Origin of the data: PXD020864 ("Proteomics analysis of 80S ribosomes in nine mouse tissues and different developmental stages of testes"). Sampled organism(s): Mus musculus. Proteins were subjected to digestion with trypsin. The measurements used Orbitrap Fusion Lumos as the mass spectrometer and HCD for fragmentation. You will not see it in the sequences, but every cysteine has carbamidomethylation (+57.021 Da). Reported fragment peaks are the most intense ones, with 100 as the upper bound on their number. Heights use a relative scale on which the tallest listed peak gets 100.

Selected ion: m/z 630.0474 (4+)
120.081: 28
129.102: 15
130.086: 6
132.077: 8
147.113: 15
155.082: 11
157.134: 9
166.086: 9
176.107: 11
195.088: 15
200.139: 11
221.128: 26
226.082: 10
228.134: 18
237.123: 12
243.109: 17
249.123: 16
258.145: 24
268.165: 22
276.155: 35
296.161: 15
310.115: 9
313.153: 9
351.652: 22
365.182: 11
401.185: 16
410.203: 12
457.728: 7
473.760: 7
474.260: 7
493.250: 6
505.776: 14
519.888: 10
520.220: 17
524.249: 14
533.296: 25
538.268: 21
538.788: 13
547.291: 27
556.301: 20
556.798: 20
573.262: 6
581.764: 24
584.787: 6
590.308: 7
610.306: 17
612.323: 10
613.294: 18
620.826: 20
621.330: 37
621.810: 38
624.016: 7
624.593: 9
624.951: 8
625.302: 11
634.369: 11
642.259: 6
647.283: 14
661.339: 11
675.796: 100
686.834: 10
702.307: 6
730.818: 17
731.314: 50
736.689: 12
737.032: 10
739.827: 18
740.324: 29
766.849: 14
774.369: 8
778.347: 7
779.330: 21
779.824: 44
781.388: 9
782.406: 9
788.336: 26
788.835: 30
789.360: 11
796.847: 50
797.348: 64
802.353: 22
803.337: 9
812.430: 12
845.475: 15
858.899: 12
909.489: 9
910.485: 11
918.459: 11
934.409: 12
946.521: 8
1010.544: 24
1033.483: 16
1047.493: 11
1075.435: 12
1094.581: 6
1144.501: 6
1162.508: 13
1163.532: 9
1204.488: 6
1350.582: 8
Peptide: GHDPSAHVLACFGGAGGQHACAIAR
Est. probability: 0.90
Lower-ranked matches: n/a
Calculated mass: 2516.1550 Da
Error: +2.2 ppm
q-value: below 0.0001
Source protein: 5-oxoprolinase (Oplah, Q8K010)
Observed mass: 2516.160 Da
Order not shown by the fragments: G1-H2, P4-H7, G14-H19, C21-R25
Fragment ions: 120.081 imm(F), 195.088 b2, 310.115 b3, 351.652 b7++, 401.185 b8++, 457.728 b9++, 493.250 b10++, 573.262 b11++, 584.787 y12++, 590.308 y5, 613.294 y13++, 661.339 y6, 686.834 y14++, 702.307 b7, 736.689 y22+++, 766.849 y15++, 781.388 y7-NH3, 802.353 y16++, 858.899 y17++, 1047.493 y21-NH3++, 1163.532 b24-NH3++
Another precursor seems to contribute: FTTKRPNTFF, 2+, precursor 629.83. Ions: 166.086 y1, 249.123 b2, 313.153 y2, 625.302 y5, 634.369 b5, 909.489 y7, 1010.544 y8